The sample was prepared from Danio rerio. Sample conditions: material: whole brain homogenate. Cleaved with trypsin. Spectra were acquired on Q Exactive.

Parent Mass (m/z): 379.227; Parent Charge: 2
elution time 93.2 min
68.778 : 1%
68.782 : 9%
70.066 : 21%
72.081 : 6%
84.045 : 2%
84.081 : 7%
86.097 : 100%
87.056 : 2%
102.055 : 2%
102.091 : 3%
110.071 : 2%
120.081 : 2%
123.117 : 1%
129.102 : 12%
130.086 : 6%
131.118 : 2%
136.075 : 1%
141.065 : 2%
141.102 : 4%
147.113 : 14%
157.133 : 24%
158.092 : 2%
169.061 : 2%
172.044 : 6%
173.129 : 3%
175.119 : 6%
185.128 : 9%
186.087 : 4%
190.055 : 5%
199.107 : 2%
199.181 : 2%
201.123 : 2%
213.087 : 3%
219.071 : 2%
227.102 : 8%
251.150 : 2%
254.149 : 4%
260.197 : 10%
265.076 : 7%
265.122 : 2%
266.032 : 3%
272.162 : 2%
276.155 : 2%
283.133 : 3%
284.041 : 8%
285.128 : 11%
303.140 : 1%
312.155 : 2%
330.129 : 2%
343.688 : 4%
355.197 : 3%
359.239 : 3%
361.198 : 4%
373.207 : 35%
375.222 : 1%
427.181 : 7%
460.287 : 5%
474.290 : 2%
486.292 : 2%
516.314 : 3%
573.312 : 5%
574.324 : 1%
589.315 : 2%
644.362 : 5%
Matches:
1) LASLPEK (strong, 85%)
2) LTPAEVK (very weak, 10%)
Different peptides fit this precursor.
Modifications: none; Formula: C34H60N8O11; Monoisotopic mass: 756.4382 Da; Matched intensity: 64%; Cleavages seen: 6 of 6; Measured neutral mass: 756.439 Da
Annotated peaks under the best match: [(147.113, "y1"), (276.155, "y2"), (373.207, "y3"), (486.292, "y4"), (644.362, "y6"), (185.128, "b2"), (272.162, "b3"), (129.102, "y1-H2O"), (130.086, "y1-NH3"), (355.197, "y3-H2O"), (254.149, "b3-H2O"), (157.133, "a2"), (173.129, "int SL-CO"), (199.107, "int PE-CO"), (201.123, "int SL"), (227.102, "int PE"), (70.066, "P immonium"), (84.045, "E-H2O immonium"), (84.081, "K-NH3 immonium"), (86.097, "L/I immonium"), (102.055, "E immonium")]